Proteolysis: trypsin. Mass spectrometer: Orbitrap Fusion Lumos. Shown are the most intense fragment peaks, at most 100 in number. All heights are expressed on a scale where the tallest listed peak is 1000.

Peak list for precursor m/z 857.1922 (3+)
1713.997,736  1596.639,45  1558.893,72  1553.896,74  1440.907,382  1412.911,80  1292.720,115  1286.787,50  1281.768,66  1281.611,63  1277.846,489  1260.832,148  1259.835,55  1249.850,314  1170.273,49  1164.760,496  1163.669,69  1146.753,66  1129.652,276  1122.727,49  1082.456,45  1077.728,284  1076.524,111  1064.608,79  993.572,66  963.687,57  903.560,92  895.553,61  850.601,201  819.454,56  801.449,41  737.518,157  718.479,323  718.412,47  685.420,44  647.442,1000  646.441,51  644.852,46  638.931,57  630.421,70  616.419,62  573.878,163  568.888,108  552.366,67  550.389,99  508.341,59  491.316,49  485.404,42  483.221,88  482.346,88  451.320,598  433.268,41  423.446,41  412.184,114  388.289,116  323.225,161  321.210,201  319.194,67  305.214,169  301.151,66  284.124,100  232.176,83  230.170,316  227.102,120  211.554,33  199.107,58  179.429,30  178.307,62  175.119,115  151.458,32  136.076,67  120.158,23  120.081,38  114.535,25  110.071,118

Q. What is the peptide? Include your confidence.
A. (tmtpro)-K(tmtpro)LINSLYPEGQAPVK(tmtpro)
Estimated confidence: confident

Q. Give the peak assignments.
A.
imm(Y): 136.076
PE-CO internal: 199.107
PE internal: 227.102
PEG internal: 284.124
intact tag: 305.214
PEGQ internal: 412.184
y1+: 451.320
b3++: 482.346
PEGQA internal: 483.221
y2+: 550.389
b5-H2O++: 573.878
y3-NH3+: 630.421
y3+: 647.442
y4+: 718.479
b1+: 737.518
b2+: 850.601
y6+: 903.560
b3+: 963.687
b4+: 1077.728
y8+: 1129.652
b5-H2O+: 1146.753
b5+: 1164.760
a6+: 1249.850
b6-H2O+: 1259.835
b6+: 1277.846
y9+: 1292.720
a7+: 1412.911
b7+: 1440.907

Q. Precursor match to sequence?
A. The theoretical value, m/z 857.1893, yields a relative error of +3.4 ppm.